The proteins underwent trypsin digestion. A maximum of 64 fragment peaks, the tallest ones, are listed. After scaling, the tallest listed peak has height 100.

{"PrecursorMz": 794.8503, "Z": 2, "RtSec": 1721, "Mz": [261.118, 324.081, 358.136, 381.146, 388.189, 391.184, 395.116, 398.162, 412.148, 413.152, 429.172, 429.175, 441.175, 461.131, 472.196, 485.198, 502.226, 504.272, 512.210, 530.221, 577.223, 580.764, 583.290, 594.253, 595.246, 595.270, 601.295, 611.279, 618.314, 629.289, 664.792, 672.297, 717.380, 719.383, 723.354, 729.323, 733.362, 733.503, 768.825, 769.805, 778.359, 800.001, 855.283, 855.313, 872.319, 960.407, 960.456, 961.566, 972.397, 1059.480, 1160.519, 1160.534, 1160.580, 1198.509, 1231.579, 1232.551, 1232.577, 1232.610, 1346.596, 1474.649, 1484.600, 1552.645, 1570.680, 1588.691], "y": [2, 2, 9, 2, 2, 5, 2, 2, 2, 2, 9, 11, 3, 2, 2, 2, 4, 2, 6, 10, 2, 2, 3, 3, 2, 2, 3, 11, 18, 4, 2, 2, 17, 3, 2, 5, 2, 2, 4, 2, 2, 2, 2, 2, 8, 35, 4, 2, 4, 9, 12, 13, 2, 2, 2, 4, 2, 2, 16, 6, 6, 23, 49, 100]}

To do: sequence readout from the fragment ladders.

Charge 2+ and m/z 794.8503 put the neutral mass of the precursor at 1587.686 Da.

y series, C-terminal end first, starting from the mass of water plus a proton (19.018):
y ion 391.184: +372.166 = a mass that would fit W + W
y ion 504.272: +113.088 = L/I
y ion 618.314: +114.042 = a mass that would fit N, or G + G
y ion 717.380: +99.066 = V
y ion 960.407: +243.027 = Y(+79.97)
y ion 1059.480: +99.073 = V
y ion 1160.519: +101.039 = T
y ion 1346.596: +186.077 = maybe W, or A + D, or E + G; order not shown
y ion 1474.649: +128.053 = Q
Last y -> MH+ (whole peptide): 114.04 = N

b ions in order from the N-terminus, measured from a proton (1.007):
b ion 358.136: +357.129 = a gap of unknown composition
b ion 429.172: +71.036 = A
b ion 530.221: +101.049 = T
b ion 629.289: +99.068 = V
b ion 872.319: +243.030 = Y(+79.97)
b ion 1198.509: +326.190 = a gap of unknown composition
From the last b ion up to MH+ less water: 372.17 = a mass that would fit W + W

The complement of y 1346.596 lies 115.03 from b 358.136: D

Sequence with mass gaps: NQDATVY[Phospho]V[114.042 Da]L[372.166 Da]. Read L as L or I.

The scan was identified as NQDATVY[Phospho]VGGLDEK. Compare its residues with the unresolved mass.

114.042: GG, 114.043 by calculation
372.166: DEK, 372.164 by calculation
Peptide mass: 1587.682 Da (calculated).

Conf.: near certain, 99%
Annotated peaks: y3 = 391.184; y4 = 504.272; y6 = 618.314; y7 = 717.380; y8 = 960.407; y9 = 1059.480; y10 = 1160.519; y10(2+) = 580.764; y11 = 1231.579; y12 = 1346.596; y13 = 1474.649; b3 = 358.136; b4 = 429.172; b5 = 530.221; b6 = 629.289; b7 = 872.319; b11 = 1198.509; y8-17(2+) = 472.196; y12-18(2+) = 664.792; y13-17(2+) = 729.323; b4-17 = 412.148; b5-18 = 512.210; b6-18 = 611.279; b7-17 = 855.283; a5 = 502.226; a6 = 601.295; parent = 1588.691; y11 M+1 = 1232.577